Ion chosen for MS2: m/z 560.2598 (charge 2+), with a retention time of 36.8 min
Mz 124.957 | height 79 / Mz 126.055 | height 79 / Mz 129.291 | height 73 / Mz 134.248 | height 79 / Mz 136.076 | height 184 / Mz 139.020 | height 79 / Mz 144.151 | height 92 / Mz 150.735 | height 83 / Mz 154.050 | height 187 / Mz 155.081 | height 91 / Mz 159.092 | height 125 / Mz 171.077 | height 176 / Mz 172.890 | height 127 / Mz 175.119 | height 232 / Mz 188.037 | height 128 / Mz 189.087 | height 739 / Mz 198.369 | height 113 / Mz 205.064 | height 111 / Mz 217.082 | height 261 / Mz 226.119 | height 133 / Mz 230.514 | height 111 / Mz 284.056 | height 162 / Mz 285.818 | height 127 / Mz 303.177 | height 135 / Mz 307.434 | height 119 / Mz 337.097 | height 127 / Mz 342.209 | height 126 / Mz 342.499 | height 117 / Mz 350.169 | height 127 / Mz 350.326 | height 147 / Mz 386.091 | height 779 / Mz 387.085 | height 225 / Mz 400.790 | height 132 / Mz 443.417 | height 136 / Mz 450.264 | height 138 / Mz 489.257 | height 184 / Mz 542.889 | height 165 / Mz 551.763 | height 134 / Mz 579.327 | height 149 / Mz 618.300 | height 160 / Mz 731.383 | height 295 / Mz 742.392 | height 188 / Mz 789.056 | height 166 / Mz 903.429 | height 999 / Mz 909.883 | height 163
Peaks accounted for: y1 +R 175.119, y2 +Q 303.177, y3 +W 489.257, y4 +E 618.300, y5 +L 731.383, y7 +GD 903.429, b2 +SE 217.082, a2 189.087, imm(W) 159.092
Likeliest peptide: SEGDLEWQR - 99%
Elemental formula: C47H70N14O18; Theoretical neutral mass: 1118.4993 Da; Share of listed intensity explained: 37%; Bonds covered: 6 of 8; Protein: TatD family deoxyribonuclease (THSYN_16045, A0A2K8U9Q1); Protein positions: 102-110; Protein's organism: Candidatus Thiodictyon; Measured neutral mass: 1118.505 Da

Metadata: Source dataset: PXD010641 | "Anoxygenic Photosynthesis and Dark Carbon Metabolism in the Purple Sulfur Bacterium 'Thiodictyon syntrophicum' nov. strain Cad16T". The specimen is from Candidatus Thiodictyon syntrophicum str. Cad16. The digest was prepared with trypsin. Mass spectrometer Q Exactive, fragmentation HCD.